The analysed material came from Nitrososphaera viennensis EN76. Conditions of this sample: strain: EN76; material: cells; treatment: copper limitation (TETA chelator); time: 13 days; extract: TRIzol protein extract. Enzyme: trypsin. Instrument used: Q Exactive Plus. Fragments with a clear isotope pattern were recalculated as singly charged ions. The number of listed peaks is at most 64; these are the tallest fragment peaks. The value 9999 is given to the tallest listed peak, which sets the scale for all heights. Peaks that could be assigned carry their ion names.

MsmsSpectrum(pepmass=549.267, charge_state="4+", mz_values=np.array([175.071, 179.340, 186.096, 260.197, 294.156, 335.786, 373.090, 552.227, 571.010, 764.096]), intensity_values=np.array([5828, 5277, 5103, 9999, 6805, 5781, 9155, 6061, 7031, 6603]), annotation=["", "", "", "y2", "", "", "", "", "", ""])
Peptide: MNTDSFSDAEIREFYKLK
Conf.: 0.60
Neutral mass: 2193.039 Da